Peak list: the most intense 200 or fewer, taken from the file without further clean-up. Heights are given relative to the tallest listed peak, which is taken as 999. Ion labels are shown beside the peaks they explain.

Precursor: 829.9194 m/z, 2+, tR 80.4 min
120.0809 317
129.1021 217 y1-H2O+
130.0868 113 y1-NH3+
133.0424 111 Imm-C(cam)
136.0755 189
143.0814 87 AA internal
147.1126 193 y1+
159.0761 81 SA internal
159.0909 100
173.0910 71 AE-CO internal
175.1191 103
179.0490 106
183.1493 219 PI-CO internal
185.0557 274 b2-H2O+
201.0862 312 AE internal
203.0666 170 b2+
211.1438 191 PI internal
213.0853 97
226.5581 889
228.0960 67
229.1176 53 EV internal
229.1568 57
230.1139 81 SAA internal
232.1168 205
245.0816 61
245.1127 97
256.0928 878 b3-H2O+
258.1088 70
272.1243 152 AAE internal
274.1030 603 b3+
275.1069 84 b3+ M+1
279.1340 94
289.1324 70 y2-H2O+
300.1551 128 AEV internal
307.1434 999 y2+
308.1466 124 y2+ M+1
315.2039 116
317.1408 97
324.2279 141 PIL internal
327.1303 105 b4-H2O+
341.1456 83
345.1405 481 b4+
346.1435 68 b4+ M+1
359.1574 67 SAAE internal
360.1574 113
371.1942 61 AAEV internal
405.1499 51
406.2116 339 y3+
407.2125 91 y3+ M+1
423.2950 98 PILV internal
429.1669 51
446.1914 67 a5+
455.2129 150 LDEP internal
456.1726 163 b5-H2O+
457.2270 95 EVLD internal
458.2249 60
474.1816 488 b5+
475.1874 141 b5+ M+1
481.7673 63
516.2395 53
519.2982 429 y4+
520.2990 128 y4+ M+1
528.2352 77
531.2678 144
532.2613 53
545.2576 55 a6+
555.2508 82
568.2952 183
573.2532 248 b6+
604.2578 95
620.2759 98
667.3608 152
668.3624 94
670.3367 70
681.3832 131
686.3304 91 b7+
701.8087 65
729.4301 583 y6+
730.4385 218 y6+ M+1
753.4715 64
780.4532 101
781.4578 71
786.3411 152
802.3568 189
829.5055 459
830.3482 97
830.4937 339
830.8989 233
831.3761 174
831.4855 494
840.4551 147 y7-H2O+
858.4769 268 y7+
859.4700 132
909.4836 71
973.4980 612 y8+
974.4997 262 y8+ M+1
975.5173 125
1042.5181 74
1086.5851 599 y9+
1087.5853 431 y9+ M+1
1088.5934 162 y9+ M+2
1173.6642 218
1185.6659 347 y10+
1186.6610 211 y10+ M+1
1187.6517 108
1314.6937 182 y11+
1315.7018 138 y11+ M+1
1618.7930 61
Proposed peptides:
1. DSAAEVLDEPILVC(+57.02)K | 99%
Molecular formula: C71H119N17O26S
Theoretical neutral mass: 1657.8233 Da
Intensity explained: 63%
Protein: Acyl-CoA hydrolase (Ferpe_0538, H9UAY3)
Location: 107-121
Species: Fervidobacterium pennivorans
Specificity: one end was not made by the enzyme

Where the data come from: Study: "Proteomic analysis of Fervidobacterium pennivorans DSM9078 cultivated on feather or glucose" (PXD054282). Source species: Fervidobacterium pennivorans DSM 9078. Sample details: strain: DSM 9078; genome: CP003260. The peptides result from digestion with trypsin. What were the spectra measured on? Orbitrap Exploris 480.